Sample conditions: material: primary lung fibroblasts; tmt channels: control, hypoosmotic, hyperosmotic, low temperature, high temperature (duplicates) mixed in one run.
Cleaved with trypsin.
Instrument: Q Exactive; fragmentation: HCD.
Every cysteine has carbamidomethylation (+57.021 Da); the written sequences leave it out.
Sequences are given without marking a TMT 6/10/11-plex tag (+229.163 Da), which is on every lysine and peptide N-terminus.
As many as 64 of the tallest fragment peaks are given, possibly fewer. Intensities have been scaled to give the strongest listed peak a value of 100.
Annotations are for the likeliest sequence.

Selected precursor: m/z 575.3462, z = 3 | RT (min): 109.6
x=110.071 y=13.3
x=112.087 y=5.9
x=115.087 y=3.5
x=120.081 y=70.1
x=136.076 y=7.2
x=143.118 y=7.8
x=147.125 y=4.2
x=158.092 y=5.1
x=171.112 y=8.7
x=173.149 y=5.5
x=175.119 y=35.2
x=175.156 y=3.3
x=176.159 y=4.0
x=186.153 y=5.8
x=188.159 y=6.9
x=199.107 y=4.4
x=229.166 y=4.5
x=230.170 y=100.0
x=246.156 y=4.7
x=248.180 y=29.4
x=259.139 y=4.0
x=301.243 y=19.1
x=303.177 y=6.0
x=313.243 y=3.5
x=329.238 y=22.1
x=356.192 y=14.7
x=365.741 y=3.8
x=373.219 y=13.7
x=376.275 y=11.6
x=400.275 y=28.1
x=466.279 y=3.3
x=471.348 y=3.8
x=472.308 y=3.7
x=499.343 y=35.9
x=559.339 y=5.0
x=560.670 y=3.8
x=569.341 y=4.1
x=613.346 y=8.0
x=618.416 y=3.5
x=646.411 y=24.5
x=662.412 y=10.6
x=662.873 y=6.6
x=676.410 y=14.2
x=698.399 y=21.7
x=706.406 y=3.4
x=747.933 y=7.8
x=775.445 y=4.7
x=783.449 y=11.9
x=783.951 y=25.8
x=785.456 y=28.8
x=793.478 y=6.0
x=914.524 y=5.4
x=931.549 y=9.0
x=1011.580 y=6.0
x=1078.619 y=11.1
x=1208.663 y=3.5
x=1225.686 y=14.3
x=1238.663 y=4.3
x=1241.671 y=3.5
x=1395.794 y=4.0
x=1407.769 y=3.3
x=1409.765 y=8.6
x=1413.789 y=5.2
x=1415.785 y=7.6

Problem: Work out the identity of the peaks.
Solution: 230.170 tag ion | 120.081 imm F | 499.343 b_3 | 175.119 y_1 | 400.275 b_2 | 646.411 b_4 | 329.238 b_1 | 698.399 y_10²⁺ | 301.243 a_1 | 356.192 y_3-NH3 | 1225.686 y_8 | 676.410 b_8²⁺ | 373.219 y_3 | 1078.619 y_7 | 931.549 y_6 | 171.112 internal AV | 613.346 y_8²⁺ | 143.118 internal AV-CO | 793.478 b_5 | 112.087 imm R-NH3 | 914.524 y_6-NH3 | 158.092 y_1-NH3 | 559.339 internal SNK | 199.107 internal PT | 569.341 prec-H2O³⁺ | 259.139 y_2-NH3 | 1395.794 y_10 | 365.741 y_4²⁺ | 471.348 a_3 | 472.308 internal NK | 1208.663 y_8-NH3 | 618.416 a_4 | 706.406 internal FSNK | 466.279 y_6²⁺

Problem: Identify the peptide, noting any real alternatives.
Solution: VAVFFSNKPTR, 99%